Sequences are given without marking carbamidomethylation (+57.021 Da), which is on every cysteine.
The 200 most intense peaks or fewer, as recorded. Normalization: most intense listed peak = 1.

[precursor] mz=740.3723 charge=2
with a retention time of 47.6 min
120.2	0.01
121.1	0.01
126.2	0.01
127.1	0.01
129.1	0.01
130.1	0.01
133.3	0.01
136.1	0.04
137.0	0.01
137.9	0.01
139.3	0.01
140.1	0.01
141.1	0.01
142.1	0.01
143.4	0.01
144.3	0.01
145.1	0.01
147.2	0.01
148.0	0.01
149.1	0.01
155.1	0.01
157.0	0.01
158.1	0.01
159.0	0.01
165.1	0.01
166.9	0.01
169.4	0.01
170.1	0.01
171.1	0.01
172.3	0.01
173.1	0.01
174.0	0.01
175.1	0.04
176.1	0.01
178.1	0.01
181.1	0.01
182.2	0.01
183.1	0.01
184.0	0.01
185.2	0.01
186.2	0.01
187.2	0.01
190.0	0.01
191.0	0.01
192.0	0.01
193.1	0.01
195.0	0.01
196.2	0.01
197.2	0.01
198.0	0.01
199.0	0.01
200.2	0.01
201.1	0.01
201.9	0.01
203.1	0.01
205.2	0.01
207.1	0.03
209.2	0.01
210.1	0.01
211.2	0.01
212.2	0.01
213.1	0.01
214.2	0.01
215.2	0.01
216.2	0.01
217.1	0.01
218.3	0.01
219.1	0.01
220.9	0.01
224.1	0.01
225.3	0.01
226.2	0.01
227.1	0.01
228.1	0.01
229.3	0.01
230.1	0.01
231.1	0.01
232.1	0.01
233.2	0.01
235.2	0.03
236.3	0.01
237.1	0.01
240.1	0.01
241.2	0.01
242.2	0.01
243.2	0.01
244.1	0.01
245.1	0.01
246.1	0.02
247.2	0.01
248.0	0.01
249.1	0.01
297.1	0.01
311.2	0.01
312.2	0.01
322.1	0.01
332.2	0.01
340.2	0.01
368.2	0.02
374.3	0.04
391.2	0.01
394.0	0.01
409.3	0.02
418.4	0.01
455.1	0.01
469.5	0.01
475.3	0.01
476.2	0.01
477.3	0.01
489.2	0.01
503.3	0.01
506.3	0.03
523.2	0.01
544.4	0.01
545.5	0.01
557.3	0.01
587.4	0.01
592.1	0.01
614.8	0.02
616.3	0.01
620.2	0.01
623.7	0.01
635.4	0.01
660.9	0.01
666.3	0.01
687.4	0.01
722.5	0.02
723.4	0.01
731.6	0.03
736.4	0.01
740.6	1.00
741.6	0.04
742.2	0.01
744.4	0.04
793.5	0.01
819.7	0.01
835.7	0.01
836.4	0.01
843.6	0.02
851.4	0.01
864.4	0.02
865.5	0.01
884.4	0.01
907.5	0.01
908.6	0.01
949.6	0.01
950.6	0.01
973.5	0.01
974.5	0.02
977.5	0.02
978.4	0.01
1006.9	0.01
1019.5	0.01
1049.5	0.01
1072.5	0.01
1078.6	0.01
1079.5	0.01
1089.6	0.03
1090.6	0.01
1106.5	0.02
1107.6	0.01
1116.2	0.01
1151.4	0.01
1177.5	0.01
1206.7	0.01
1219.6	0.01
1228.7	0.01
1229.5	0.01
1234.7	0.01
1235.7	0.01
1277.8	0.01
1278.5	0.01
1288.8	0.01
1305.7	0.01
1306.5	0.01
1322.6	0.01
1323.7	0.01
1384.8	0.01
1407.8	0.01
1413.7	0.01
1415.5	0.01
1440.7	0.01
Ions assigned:
imm Y 136.1
y1 175.1
a2 207.1
b2-H2O 217.1
b2 235.2
y2 246.1
y3 374.3
b3 391.2
y4 503.3
b4 506.3
y5 616.3
b5-NH3 620.2
y6 687.4
parent-H2O²⁺ 731.6
b6 736.4
y7 744.4
b7 793.5
y8 843.6
b8 864.4
b8+i 865.5
y9 974.5
b9 977.5
b9+i 978.4
y10-NH3 1072.5
y10 1089.6
y10+i 1090.6
b10 1106.5
b10+i 1107.6
a11 1206.7
b11 1234.7
b11+i 1235.7
b12 1305.7
Top candidate: AYRDMVGALEQAR
Posterior probability: 99%
Formula: C62H102N20O20S
Calculated monoisotopic mass: 1478.7300 Da
Mass error: +0.0 ppm
Intensity explained: 24%
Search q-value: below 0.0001
Protein's organism: Mycolicibacterium smegmatis
Observed mass: 1478.730 Da
Residues whose order the peaks leave open: A1-Y2

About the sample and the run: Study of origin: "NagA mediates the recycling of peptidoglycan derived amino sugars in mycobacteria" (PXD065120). Organism(s): Mycolicibacterium smegmatis. Sample conditions: material: whole cells; medium: Middlebrook 7H9; time: mid-exponential phase (OD600 0.8); genotype: wild type. Proteins were digested with trypsin. The instrument in this experiment was Orbitrap Fusion. Fragment tolerance: 0.5 m/z.